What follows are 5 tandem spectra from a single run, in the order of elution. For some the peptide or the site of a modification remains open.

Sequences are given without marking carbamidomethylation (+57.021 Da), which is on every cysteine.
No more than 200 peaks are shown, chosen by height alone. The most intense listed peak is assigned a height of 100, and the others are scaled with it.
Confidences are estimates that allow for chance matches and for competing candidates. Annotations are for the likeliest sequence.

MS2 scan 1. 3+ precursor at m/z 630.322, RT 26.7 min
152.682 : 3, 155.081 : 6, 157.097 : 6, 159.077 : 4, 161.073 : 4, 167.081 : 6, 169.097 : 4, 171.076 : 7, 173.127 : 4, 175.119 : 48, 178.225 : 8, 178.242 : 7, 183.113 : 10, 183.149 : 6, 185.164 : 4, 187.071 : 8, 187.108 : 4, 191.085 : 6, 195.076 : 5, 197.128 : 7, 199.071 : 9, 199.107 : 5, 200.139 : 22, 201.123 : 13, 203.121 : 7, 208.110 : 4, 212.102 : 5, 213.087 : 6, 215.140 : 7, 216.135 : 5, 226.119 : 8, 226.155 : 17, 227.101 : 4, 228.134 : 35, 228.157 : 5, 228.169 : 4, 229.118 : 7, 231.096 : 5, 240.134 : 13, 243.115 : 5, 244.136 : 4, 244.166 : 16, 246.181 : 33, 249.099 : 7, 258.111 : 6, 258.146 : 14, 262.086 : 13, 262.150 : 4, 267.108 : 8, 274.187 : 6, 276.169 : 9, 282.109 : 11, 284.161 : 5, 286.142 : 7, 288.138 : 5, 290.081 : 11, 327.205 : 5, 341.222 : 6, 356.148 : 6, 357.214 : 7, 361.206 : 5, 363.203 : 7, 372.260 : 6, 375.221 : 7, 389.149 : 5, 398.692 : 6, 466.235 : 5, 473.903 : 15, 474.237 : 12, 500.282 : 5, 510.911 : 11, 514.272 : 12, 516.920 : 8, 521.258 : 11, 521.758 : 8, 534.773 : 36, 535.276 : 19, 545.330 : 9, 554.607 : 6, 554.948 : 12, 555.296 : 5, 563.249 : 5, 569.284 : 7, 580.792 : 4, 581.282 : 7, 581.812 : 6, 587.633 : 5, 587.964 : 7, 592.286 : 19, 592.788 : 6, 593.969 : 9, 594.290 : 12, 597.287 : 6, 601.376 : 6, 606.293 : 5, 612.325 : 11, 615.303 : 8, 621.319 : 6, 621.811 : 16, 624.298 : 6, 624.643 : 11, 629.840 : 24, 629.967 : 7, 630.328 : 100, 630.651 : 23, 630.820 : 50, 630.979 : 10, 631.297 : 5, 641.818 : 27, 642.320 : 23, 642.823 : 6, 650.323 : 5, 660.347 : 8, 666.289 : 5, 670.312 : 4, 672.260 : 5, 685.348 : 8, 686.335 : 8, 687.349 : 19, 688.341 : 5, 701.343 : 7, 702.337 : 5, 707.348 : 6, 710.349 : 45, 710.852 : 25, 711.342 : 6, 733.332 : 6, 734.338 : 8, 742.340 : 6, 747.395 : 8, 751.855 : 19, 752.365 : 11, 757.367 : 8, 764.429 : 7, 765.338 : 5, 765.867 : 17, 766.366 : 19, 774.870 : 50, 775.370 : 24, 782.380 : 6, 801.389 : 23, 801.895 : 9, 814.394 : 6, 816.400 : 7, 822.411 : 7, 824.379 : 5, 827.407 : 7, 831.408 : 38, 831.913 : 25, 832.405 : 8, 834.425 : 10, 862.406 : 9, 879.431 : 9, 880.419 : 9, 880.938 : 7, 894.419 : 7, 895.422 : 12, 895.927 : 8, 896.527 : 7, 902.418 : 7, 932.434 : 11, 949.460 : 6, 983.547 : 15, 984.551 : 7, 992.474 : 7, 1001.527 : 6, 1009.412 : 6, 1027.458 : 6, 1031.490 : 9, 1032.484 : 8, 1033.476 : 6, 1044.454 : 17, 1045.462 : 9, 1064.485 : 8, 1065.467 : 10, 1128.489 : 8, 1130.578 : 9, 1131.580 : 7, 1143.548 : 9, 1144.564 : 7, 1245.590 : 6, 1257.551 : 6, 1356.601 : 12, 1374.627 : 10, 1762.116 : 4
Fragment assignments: y1 +R (175.119), y4 +PLD (500.282), y9++ (534.773), y10++ +D (592.286), y11++ +V (641.818), y12++ +H (710.349), y13++ +E (774.870), y14++ +I (831.408), y14+++ (554.607), y15++ +V (880.938), y15+++ (587.633), b3 +GAV (228.134), b4 +I (341.222), y12-H2O++ (701.343), y13-H2O++ (765.867), y14-H2O++ (822.411), b13-H2O++ (686.335), a3 (200.139), parent-NH3+++ (624.643), y9++ 13C (535.276), y15+++ 13C (587.964), y10++ 13C (592.788), y11++ 13C (642.320), y11++ 13C2 (642.823), y12++ 13C (710.852), y13-H2O++ 13C (766.366), y13++ 13C (775.370), y14++ 13C (831.913)
Peptide call: GAVIEHVDHSGMRPLDR
Confidence in the match: 99%
Alternatives: none in contention
Apparently also in the isolation window: CEVQHGIDDSSDAVEVK/3 at m/z 629.95, with y2 (246.181), b2 (290.081), y3 (375.221), b3 (389.149), y5 (545.330), y8 (834.425)

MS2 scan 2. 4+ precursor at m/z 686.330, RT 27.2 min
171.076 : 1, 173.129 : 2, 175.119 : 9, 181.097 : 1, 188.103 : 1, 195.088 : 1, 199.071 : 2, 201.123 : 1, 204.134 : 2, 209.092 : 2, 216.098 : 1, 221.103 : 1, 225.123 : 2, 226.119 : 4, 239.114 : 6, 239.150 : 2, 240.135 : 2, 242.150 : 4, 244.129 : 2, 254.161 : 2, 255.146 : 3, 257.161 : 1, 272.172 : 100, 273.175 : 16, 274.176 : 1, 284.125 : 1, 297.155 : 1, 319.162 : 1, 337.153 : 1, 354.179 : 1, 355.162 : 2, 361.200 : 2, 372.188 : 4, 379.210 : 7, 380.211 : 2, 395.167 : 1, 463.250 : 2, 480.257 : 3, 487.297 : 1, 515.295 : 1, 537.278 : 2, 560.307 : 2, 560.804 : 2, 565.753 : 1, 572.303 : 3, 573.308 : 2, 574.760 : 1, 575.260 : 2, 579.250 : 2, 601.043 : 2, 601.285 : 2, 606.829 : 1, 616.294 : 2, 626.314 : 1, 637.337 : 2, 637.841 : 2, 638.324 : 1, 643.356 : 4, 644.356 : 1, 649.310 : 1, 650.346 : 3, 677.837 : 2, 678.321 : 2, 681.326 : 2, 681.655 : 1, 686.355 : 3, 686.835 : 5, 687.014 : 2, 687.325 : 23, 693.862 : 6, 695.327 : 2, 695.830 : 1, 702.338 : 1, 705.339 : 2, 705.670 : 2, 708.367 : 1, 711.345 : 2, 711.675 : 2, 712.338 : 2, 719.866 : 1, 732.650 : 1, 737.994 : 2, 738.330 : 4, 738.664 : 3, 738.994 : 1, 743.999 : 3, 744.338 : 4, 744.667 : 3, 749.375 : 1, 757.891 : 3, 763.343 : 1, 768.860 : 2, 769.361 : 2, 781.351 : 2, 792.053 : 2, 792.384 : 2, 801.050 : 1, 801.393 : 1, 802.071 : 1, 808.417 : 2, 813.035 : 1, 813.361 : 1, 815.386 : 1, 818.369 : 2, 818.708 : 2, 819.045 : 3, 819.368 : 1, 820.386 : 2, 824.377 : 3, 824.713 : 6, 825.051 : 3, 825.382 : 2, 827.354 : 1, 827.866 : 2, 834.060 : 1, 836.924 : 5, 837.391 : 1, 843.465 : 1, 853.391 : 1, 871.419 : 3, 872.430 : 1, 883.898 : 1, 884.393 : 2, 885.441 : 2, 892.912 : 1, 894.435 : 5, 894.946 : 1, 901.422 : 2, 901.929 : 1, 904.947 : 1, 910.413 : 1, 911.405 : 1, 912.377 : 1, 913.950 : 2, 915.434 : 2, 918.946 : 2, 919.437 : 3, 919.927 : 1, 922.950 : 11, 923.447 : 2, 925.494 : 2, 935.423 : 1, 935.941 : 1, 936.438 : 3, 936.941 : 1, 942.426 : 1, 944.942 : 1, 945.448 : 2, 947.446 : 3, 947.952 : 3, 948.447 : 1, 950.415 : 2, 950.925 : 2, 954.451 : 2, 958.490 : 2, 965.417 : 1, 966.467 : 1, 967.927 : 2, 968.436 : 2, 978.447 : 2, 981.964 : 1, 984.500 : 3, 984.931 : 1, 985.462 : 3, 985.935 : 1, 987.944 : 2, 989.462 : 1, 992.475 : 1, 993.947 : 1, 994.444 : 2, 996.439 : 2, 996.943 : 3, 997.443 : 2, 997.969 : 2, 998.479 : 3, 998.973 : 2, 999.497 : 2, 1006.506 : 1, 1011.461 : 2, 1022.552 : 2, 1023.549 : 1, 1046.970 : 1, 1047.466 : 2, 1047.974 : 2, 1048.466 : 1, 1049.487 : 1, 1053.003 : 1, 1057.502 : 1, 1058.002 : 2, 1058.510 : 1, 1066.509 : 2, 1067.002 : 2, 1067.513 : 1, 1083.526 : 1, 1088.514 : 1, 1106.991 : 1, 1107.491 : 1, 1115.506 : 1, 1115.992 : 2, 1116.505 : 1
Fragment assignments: y1 +R (175.119), y2 +P (272.172), y4 +KD (515.295), y5 +Q (643.356), y7 +SI (843.465), y8 +D (958.490), b2 +LQ (242.150), b3 +H (379.210), b4 +T (480.257), b5 +G (537.278), b9 (935.423), b18++ (950.415), b23+++ (824.377), y2-H2O (254.161), y2-NH3 (255.146), b2-NH3 (225.123), b3-H2O (361.200), b14-H3PO4++ (695.327), b16-H2O++ (827.354), b17-H2O++ (883.898), b17-NH3++ (884.393), b18-H3PO4++ (901.422), b19-H3PO4++ (944.942), b19-H2O++ (984.931), internal SI-CO (173.129), internal SI (201.123), internal HT-H2O (221.103), internal GPA (226.119), internal HT (239.114), internal KD (244.129), internal QK (257.161), internal PAD (284.125), internal QKD (372.188), y2 13C (273.175), y2 13C2 (274.176), b3 13C (380.211), y5 13C (644.356), b14-H3PO4++ 13C (695.830), b23+++ 13C (824.713), b23+++ 13C2 (825.051), b23+++ 13C3 (825.382), b18-H3PO4++ 13C (901.929), b19-H3PO4++ 13C (945.448), b18++ 13C (950.925)
Peptide call: LQHTGPADDGATRS[+79.9663]PSIDSIQKDPR
Confidence in the match: 75%
Alternatives: LQHTGPADDGAT[+79.9663]RSPSIDSIQKDPR - 10%; LQHTGPADDGATRSPS[+79.9663]IDSIQKDPR - 5%

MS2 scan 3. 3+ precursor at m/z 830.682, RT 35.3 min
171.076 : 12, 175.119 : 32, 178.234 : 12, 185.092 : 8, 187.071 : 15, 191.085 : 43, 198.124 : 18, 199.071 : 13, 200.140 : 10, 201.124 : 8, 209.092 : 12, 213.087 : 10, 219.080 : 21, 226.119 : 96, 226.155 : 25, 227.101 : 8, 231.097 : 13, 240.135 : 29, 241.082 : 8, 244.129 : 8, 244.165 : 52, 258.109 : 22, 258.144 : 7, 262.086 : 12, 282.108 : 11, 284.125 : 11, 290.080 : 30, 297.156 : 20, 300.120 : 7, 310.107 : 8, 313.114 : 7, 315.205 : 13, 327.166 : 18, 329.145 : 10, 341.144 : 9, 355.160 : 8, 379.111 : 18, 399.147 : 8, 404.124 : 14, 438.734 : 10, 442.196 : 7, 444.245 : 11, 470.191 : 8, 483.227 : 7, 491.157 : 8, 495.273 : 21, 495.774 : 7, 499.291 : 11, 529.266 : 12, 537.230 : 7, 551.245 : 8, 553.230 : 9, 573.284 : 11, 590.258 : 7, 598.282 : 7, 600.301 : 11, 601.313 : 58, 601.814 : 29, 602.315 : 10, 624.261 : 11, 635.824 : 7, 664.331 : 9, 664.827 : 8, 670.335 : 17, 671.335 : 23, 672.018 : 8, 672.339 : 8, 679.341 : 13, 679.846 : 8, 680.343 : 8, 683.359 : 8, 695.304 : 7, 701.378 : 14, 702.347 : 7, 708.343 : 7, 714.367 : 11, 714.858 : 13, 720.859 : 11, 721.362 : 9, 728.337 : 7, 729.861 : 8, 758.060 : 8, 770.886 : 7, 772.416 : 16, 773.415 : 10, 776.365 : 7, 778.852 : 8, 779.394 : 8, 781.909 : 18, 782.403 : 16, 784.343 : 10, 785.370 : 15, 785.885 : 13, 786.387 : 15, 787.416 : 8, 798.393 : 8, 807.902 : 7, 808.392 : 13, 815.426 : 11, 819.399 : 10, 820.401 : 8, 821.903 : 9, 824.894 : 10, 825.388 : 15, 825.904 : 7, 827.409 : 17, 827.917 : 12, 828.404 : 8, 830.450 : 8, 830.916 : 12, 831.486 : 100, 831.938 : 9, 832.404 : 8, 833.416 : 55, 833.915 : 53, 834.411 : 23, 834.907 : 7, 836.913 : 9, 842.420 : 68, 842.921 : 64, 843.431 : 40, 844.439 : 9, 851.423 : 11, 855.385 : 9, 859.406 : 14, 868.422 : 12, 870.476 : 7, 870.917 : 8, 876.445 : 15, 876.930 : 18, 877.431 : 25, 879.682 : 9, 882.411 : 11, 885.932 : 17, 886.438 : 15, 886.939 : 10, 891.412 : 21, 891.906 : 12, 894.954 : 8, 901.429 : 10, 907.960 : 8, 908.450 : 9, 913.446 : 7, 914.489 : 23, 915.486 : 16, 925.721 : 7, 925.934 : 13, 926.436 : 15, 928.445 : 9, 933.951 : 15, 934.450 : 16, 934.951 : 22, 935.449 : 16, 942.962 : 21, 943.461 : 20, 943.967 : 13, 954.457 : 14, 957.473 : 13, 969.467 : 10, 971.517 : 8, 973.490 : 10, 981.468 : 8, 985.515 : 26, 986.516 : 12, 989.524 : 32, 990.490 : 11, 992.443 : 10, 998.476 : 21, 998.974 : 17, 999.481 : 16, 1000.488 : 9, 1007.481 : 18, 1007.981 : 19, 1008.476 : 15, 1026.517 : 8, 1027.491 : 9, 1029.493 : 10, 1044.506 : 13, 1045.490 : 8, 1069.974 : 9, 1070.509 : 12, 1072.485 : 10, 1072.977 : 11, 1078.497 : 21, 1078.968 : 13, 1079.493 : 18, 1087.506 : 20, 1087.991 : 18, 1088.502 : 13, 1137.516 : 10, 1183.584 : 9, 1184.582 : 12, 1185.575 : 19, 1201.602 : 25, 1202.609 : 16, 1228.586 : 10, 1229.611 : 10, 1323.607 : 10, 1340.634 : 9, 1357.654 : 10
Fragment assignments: y1 +R (175.119), y7 (876.445), y7++ (438.734), y8 +L (989.524), y8++ (495.273), y10 +PD (1201.602), y10++ (601.313), y12++ +SS[+79.9663] (728.337), y13++ +T (778.852), y15++ +PQ (891.412), b2 +SM (219.080), b3 +C (379.111), y8-H2O (971.517), y10-H2O (1183.584), y10-NH3 (1184.582), y11-H3PO4++ (635.824), y12-H3PO4 (1357.654), y12-H3PO4++ (679.341), y13-H3PO4++ (729.861), y15-H3PO4++ (842.420), y15-H2O++ (882.411), y16-H3PO4++ (885.932), y16-H2O++ (925.934), y17-H3PO4++ (942.962), y18-H3PO4++ (1007.481), y19-H3PO4++ (1087.506), a2 (191.085), internal PQT (327.166), internal CEN (404.124), internal CENS (491.157), y8++ 13C (495.774), y10++ 13C (601.814), y10++ 13C2 (602.315), y12-H3PO4++ 13C (679.846), y12-H3PO4++ 13C2 (680.343), y15-H3PO4++ 13C (842.921), y16-H3PO4++ 13C (886.438), y16-H3PO4++ 13C2 (886.939), y15++ 13C (891.906), y16-H2O++ 13C (926.436), y17-H3PO4++ 13C (943.461), y17-H3PO4++ 13C2 (943.967), y18-H3PO4++ 13C (1007.981), y18-H3PO4++ 13C2 (1008.476), y10 13C (1202.609)
Peptide call: SMCENSPQTSS[+79.9663]PDLSSEELRR
Confidence in the match: 80%
Alternatives: SMCENSPQTS[+79.9663]SPDLSSEELRR - 15%

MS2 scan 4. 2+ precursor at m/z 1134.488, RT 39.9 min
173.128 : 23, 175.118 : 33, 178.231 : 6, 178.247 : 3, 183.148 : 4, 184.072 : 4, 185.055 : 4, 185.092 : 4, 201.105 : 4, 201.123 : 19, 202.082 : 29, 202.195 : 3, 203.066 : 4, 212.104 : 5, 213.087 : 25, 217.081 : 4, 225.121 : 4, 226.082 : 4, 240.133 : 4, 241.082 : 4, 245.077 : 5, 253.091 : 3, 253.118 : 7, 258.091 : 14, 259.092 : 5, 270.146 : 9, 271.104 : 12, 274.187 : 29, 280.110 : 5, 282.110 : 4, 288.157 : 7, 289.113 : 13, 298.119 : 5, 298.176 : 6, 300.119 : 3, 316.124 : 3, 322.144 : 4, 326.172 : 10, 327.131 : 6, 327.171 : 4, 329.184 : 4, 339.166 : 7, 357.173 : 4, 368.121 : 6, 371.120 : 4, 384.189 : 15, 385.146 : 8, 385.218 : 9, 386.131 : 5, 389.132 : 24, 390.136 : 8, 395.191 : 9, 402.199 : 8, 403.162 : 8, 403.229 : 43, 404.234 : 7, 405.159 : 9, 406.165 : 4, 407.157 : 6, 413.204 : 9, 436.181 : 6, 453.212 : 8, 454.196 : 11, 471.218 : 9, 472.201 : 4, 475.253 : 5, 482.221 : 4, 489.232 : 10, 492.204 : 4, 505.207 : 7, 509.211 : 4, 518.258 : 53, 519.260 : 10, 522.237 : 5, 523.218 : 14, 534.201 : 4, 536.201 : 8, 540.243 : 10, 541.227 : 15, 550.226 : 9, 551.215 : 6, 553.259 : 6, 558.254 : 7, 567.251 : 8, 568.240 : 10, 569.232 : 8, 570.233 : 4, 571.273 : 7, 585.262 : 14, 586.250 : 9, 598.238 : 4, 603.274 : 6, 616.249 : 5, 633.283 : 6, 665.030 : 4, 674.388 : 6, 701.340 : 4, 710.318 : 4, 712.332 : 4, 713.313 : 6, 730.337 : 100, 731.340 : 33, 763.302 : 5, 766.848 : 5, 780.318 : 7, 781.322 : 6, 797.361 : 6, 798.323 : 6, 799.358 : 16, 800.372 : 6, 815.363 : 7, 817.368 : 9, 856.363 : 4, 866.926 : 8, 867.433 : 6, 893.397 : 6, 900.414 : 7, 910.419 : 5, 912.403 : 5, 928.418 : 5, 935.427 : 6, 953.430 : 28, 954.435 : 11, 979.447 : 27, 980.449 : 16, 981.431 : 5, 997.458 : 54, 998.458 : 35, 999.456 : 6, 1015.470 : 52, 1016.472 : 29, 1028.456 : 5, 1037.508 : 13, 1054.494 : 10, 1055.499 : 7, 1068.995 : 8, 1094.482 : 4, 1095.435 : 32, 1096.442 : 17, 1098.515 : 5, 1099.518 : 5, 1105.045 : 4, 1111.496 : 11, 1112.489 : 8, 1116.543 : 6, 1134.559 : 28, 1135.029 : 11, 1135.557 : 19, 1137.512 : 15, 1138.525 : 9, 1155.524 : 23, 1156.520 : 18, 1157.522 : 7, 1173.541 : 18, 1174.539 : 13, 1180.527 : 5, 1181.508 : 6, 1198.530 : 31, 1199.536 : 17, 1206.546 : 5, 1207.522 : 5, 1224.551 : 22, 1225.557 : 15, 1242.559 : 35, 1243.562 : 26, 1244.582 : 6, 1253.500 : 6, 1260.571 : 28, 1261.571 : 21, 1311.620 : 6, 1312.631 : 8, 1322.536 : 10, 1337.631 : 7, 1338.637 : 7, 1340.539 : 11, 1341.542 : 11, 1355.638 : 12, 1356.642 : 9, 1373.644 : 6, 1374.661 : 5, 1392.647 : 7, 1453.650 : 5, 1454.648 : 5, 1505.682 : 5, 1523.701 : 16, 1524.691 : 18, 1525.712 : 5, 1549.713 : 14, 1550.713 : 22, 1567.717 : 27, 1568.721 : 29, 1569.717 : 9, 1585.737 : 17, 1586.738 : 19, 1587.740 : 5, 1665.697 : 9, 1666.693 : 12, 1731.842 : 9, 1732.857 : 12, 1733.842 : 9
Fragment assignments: y1 +R (175.118), y2 +V (274.187), y3 +E (403.229), y4 +D (518.258), y5 +D (633.283), y6 +P (730.337), y9 +PTS[+79.9663] (1095.435), y11 +GT (1253.500), y12 +S (1340.539), y15 +PDI (1665.697), b2 +SL (201.123), b3 +S (288.157), b4 +N (402.199), b5 +S (489.232), b6 +N (603.274), b10 (1015.470), b12 +GT (1173.541), y3-H2O (385.218), y6-H2O (712.332), y6-NH3 (713.313), y7-H3PO4 (799.358), y8-H3PO4 (900.414), y10-H3PO4 (1098.515), y12-H3PO4 (1242.559), y12-H2O (1322.536), y13-H3PO4 (1355.638), y15-H3PO4 (1567.717), b3-H2O (270.146), b4-H2O (384.189), b5-H2O (471.218), b5-NH3 (472.201), b6-H2O (585.262), b6-NH3 (586.250), b8-NH3 (798.323), b9-H2O (910.419), b10-H2O (997.458), b12-H2O (1155.524), a2 (173.128), internal SN-H2O (184.072), internal PD-CO (185.092), internal SN (202.082), internal NP (212.104), internal PD (213.087), internal DE-CO (217.081), internal DE (245.077), internal SNS-H2O (271.104), internal SNS (289.113), internal NSN (316.124), internal PDI (326.172), internal NPD (327.131), internal PDIS (413.204), internal PDISGT (571.273), y3 13C (404.234), y4 13C (519.260), y6 13C (731.340), b10-H2O 13C (998.458), b10-H2O 13C2 (999.456), b10 13C (1016.472), y9 13C (1096.442), y10-H3PO4 13C (1099.518), b12-H2O 13C (1156.520), b12-H2O 13C2 (1157.522), b12 13C (1174.539), y12-H3PO4 13C (1243.562), y12 13C (1341.542), y13-H3PO4 13C (1356.642), y15-H3PO4 13C (1568.721), y15-H3PO4 13C2 (1569.717), y15 13C (1666.693)
Peptide call: SLSNSNPDISGTPTS[+79.9663]PDDEVR
Confidence in the match: 75%
Alternatives: SLSNSNPDISGTPT[+79.9663]SPDDEVR - 20%
Apparently also in the isolation window: MPCFPIESKEEEDKAEQAK/2 at m/z 1133.52, with b3 (389.132), y4 (475.253), b4 (536.201), y6 (674.388)

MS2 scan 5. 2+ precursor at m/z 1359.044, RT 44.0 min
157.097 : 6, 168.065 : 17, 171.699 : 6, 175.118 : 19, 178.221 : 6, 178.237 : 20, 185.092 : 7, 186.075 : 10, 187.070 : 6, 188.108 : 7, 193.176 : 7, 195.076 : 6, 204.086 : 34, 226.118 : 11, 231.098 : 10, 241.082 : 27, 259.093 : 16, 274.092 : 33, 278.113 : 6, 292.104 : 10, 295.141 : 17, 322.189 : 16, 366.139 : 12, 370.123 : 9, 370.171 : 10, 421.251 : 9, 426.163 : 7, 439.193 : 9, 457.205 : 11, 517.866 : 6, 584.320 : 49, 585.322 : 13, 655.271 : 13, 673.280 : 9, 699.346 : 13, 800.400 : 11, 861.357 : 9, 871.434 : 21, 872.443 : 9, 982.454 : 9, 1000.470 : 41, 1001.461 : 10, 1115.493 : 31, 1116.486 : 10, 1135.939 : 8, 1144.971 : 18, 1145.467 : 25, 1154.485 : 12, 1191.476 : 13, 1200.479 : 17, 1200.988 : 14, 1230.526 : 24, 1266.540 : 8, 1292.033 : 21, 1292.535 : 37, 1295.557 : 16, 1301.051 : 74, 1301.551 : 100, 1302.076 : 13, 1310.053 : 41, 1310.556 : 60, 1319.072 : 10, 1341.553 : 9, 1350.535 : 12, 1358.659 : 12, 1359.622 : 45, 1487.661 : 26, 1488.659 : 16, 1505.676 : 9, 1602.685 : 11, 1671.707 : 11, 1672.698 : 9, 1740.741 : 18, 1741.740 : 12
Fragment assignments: y1 +R (175.118), y2 +F (322.189), y3 +V (421.251), y4 +Y (584.320), y5 +D (699.346), y6 +T (800.400), y7 +A (871.434), y8 +E (1000.470), y9 +D (1115.493), y10 +D (1230.526), y12 +KE (1487.661), y13 +D (1602.685), b2 +SP (185.092), b4 +QG (370.171), b5 +S (457.205), b7 +SE (673.280), b9 +ST (861.357), y8-H2O (982.454), y11-H2O (1341.553), y14-H3PO4 (1671.707), y23-H3PO4++ (1266.540), b3-H2O (295.141), b5-H2O (439.193), b7-H2O (655.271), a2 (157.097), parent-H3PO4++ (1310.053), parent-NH3++ (1350.535), internal PQ (226.118), y4 13C (585.322), y7 13C (872.443), y9 13C (1116.486), parent-H3PO4++ 13C (1310.556), y12 13C (1488.659), y14-H3PO4 13C (1672.698)
Peptide call: SPQGSSESTSS[+79.9663]DKEDDEATDYVFR
Confidence in the match: 70%
Alternatives: SPQGSSESTS[+79.9663]SDKEDDEATDYVFR - 15%

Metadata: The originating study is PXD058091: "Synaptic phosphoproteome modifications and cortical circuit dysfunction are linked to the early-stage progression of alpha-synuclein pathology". Origin (species): Mus musculus. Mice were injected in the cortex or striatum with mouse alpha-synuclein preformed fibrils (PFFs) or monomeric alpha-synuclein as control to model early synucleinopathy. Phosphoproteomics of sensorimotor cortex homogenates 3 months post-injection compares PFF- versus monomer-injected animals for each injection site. Cortex homogenized in ammonium bicarbonate with inhibitors, acetone precipitated, reduced/alkylated (iodoethanol), barocycler trypsin digestion, C18 desalting, PolyMAC phosphopeptide enrichment; nanoLC C18 160-min gradient, Orbitrap Fusion Lumos DDA HCD. enzyme=trypsin. Instrument: Orbitrap Fusion Lumos (fragmentation by HCD).